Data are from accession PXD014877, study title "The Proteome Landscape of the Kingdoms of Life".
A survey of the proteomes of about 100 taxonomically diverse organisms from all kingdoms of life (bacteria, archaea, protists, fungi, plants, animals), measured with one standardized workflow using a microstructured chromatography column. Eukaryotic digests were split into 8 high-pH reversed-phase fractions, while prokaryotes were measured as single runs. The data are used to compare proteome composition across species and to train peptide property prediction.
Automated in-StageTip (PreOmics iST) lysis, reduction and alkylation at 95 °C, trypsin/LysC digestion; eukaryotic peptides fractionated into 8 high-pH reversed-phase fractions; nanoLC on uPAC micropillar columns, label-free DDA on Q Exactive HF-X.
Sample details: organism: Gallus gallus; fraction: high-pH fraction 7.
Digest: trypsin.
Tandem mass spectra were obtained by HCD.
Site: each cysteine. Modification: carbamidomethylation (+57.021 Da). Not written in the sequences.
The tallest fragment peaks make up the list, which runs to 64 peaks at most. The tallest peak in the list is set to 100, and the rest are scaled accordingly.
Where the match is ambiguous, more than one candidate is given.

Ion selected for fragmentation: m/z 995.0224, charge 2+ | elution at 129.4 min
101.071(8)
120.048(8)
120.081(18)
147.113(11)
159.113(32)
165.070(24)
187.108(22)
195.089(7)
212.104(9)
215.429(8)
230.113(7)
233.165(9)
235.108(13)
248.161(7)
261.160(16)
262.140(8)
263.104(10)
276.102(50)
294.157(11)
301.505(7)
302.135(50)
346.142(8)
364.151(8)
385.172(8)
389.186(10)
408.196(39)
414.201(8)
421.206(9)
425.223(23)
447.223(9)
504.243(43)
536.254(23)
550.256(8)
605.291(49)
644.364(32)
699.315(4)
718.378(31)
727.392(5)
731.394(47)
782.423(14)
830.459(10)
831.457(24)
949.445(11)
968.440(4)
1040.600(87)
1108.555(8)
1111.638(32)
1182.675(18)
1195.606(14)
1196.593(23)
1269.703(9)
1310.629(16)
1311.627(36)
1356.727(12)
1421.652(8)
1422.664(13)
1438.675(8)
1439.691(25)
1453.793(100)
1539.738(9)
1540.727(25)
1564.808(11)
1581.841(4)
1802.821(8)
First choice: FLM[Oxidation]QPSSAAPLVSPAEVTK, probability 0.99
Chemical formula: C89H145N21O28S | Calculated monoisotopic mass: 1988.0289 Da | Precursor mass error: +0.7 ppm | Explained intensity: 54% | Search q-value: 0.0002 | Neutral mass: 1988.030 Da | Peptide ends: one end was not made by the enzyme | Order taken from the database: F1-L2, P10-L11, P14-V17
Peak identities: 1453.793 (y15), 1040.600 (y10), 276.102 (int. M[Oxidation]Q), 731.394 (y7), 408.196 (b3), 159.113 (int. VS-CO), 1111.638 (y11), 644.364 (y6), 536.254 (b4), 187.108 (int. VS), 1182.675 (y12), 120.081 (imm. F), 261.160 (b2), 782.423 (y16-H2O++), 1356.727 (y14), 949.445 (b9), 147.113 (y1), 389.186 (int. LM[Oxidation]Q), 830.459 (y8), 212.104 (int. SAA-H2O), 233.165 (a2), 1269.703 (y13), 414.201 (int. PSSAA), 385.172 (int. SPAE), 101.071 (imm. Q), 248.161 (y2), 230.113 (int. SAA), 727.392 (y15++), 1581.841 (y16)